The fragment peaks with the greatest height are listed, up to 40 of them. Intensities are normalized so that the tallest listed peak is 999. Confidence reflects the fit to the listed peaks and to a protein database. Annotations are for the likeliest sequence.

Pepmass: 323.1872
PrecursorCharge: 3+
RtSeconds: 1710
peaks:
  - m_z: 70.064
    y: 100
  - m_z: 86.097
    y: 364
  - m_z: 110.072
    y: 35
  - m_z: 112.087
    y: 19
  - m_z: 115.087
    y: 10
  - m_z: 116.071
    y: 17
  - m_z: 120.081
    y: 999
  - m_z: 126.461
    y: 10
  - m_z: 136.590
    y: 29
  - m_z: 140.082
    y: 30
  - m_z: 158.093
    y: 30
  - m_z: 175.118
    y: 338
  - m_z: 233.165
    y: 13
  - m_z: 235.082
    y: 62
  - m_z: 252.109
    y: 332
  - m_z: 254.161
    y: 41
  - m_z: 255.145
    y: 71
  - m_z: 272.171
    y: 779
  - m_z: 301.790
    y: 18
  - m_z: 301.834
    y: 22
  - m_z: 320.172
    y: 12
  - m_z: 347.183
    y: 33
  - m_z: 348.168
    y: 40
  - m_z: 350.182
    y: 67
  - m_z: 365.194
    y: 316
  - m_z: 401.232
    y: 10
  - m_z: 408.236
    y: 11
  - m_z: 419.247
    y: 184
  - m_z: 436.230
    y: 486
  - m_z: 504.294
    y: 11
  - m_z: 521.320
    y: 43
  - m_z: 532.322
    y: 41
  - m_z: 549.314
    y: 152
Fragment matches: 175.118 = y1 +R, 272.171 = y2 +P, 136.590 = y2^2+, 532.322 = y4 +LF, 252.109 = b2 +NH, 365.194 = b3 +I, 436.230 = b4 +A, 549.314 = b5 +L, 158.093 = y1-NH3, 254.161 = y2-H2O, 255.145 = y2-NH3, 401.232 = y3-H2O, 235.082 = b2-NH3, 347.183 = b3-H2O, 348.168 = b3-NH3, 408.236 = a4, 521.320 = a5, 70.064 = imm. P, 86.097 = imm. L/I, 110.072 = imm. H, 112.087 = imm. R-NH3, 120.081 = imm. F
Match: NHIALFPR - 99%
Mods: none
Calculated monoisotopic mass: 966.5399 Da
Backbone bonds with an ion: 6 of 7
Taxon: Sordaria macrospora
Cleavage: one end was not made by the enzyme
Residues whose order the peaks leave open: N1-H2

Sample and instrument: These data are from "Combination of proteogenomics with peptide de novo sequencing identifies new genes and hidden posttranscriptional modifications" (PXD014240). The sample was sourced from Sordaria macrospora. Sample details: strain: R19027 (wild type); genotype: wild type; genome: PRJNA391581; material: mycelium; time: 7 days; medium: BMM liquid medium; method: trypsin digestion, pH 8. The peptides come from proteins digested with trypsin.